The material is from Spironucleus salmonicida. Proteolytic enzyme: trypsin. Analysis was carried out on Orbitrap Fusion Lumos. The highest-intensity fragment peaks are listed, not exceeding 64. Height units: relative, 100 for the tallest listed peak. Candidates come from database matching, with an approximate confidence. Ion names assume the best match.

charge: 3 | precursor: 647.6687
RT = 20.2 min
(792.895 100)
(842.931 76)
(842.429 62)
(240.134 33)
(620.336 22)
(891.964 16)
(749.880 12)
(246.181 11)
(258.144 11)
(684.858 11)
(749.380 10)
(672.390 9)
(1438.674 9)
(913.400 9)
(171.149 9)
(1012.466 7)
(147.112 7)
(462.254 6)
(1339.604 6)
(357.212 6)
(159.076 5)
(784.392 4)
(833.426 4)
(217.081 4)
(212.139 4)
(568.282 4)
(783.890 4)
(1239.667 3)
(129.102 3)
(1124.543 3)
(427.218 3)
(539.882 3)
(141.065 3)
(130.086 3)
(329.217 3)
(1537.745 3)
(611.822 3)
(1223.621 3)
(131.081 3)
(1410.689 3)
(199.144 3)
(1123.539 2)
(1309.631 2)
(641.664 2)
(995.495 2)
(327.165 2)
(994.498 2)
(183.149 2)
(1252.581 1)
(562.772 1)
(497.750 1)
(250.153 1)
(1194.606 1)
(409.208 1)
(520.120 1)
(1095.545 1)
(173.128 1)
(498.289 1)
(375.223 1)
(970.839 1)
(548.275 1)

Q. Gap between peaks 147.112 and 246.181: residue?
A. The separation is 99.069, consistent with valine (V) at residue mass 99.068.

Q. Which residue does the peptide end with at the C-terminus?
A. K = lysine.

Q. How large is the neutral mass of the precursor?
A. That works out to 1939.984 Da: (m/z − 1.00728) × 3.

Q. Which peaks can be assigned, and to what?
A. 147.112 (y1), 246.181 (y2), 375.223 (y3), 462.254 (y4), 672.390 (y6), 1239.667 (y11), 620.336 (y11++), 684.858 (y12++), 749.380 (y13++), 792.895 (y14++), 842.429 (y15++), 891.964 (y16++), 159.076 (b2), 258.144 (b3), 357.212 (b4), 783.890 (b15++), 129.102 (y1-H2O), 130.086 (y1-NH3), 611.822 (y11-NH3++), 833.426 (y15-H2O++), 141.065 (b2-H2O), 240.134 (b3-H2O), 1123.539 (b11-H2O), 1252.581 (b12-NH3), 131.081 (a2), 329.217 (a4), 641.664 (parent-H2O+++), 171.149 (VV-CO internal), 199.144 (VV internal), 217.081 (SE internal), 427.218 (PLSE internal), 568.282 (PREGQ internal), 749.880 (y13++ isotope), 784.392 (b15++ isotope), 842.931 (y15++ isotope), 1124.543 (b11-H2O isotope)

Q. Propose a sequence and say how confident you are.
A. GTVVSEEPREGQPLSEVK [0.99]

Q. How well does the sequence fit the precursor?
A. Taking 647.6690 as the calculated m/z, the error equals -0.4 ppm.

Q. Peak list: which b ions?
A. b2, b3, b4 and b15.

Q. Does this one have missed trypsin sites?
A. 1 altogether: after R9.

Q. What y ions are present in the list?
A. y1, y2, y3, y4, y6, y11, y12, y13, y14, y15 and y16.